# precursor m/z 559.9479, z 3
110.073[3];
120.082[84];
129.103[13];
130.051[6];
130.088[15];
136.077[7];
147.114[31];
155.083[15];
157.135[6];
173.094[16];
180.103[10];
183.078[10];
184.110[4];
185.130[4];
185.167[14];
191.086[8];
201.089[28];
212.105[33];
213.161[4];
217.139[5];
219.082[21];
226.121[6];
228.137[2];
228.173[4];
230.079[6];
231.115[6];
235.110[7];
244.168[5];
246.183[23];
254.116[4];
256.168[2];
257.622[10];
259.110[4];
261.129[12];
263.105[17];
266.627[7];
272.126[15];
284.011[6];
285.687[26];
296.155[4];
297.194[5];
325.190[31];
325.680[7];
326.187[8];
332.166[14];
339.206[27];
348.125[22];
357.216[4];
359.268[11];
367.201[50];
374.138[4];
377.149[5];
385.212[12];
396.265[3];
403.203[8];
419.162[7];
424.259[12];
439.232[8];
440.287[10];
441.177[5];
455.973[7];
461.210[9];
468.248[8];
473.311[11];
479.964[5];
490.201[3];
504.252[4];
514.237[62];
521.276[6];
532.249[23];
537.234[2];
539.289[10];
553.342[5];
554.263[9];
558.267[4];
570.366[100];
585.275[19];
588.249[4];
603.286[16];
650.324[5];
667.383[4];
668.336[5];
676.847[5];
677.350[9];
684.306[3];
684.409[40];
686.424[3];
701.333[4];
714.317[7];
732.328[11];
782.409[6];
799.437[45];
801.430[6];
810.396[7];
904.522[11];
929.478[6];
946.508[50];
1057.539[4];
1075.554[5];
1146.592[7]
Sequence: EAALM[Oxidation]AEFDNPNIVK
Estimated confidence: very strong, 99%
Calculated monoisotopic mass: 1676.8080 Da
Precursor error: +8.3 ppm
Intensity explained: 80%
Protein: Muscle, skeletal receptor tyrosine-protein kinase (MUSK, O15146)
Neutral mass: 1676.822 Da
Residues whose order the peaks leave open: E1-A2
Peak assignments: 120.08 is immonium F, 129.10 is y1-H2O+, 130.09 is y1-NH3+, 147.11 is y1+, 157.14 is int. AL-CO, 173.09 is a2+, 183.08 is b2-H2O+, 184.11 is int. NP-CO, 185.13 is int. AL, 185.17 is int. IV-CO, 191.09 is int. M[Oxidation]A-CO, 201.09 is b2+, 212.11 is int. NP, 213.16 is int. IV, 219.08 is int. M[Oxidation]A, 228.14 is int. NI, 228.17 is y2-H2O+, 230.08 is int. DN, 235.11 is int. FD-CO, 246.18 is y2+, 254.12 is b3-H2O+, 256.17 is int. AAL, 261.13 is int. LM[Oxidation], 263.11 is int. FD, 272.13 is b3+, 285.69 is y5++, 325.19 is int. PNI, 332.17 is int. ALM[Oxidation], 348.13 is int. M[Oxidation]AE, 357.22 is a4+, 359.27 is y3+, 367.20 is b4-H2O+, 377.15 is int. FDN, 385.21 is b4+, 403.20 is int. AALM[Oxidation], 424.26 is int. PNIV, 439.23 is int. NPNI, 441.18 is int. DNPN, 461.21 is int. LM[Oxidation]AE, 468.25 is b5-CH4SO+, 473.31 is y4+, 504.25 is a5+, 514.24 is b5-H2O+, 532.25 is b5+, 539.29 is b6-CH4SO+, 553.34 is y5-NH3+, 570.37 is y5+, 585.28 is b6-H2O+, 603.29 is b6+, 667.38 is y6-NH3+, 684.41 is y6+, 714.32 is b7-H2O+, 732.33 is b7+, 782.41 is y7-NH3+, 799.44 is y7+, 929.48 is y8-NH3+, 946.51 is y8+, 1057.54 is y9-H2O+, 1075.55 is y9+, 1146.59 is y10+

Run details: Origin (species): Homo sapiens. Proteins were digested with trypsin. Fragmented by HCD.